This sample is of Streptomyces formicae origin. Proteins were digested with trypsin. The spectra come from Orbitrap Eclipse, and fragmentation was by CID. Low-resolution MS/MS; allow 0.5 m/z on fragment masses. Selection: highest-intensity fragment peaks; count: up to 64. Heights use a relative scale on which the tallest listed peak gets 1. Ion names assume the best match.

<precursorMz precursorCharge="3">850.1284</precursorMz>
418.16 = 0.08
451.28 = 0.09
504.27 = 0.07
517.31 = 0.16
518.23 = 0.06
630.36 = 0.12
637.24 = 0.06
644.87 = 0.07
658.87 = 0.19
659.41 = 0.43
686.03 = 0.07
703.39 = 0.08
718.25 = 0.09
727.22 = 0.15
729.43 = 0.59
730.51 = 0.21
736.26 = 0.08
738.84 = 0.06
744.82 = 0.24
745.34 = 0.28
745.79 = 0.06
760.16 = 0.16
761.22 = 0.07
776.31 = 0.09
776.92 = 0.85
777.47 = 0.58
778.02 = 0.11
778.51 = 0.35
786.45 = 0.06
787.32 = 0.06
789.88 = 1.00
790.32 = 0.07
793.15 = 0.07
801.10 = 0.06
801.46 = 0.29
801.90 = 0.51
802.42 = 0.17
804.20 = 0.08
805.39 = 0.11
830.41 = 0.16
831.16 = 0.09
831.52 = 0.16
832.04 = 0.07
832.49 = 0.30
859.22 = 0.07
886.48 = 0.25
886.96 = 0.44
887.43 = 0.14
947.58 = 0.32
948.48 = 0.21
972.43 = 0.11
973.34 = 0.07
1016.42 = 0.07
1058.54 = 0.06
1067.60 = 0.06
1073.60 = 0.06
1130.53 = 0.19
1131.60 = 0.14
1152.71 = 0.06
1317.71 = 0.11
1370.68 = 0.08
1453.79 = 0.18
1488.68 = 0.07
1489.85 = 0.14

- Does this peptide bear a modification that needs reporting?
  Yes, the peptide carries a TMTpro tag on the N-terminus.

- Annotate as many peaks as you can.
  777.47 y7, 947.58 y9 +VA, 418.16 b1 +[TMTpro]-I, 517.31 b2 +V, 630.36 b3 +L, 729.43 b4 +V, 786.45 b5 +G, 451.28 b6 2+ +D, 1073.60 b8 +DG, 1130.53 b9 +G, 658.87 b10 2+ +W, 1488.68 b12 +GD, 745.34 b12 2+, 801.90 b13 2+ +L, 886.96 b15 2+ +VA, 830.41 y8-H2O, 518.23 b2 isotope, 730.51 b4 isotope, 948.48 y9 isotope, 1131.60 b9 isotope

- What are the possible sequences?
  [TMTpro]-IVLVGDDGGWGDLVAPTYAVAR (confidence 99%)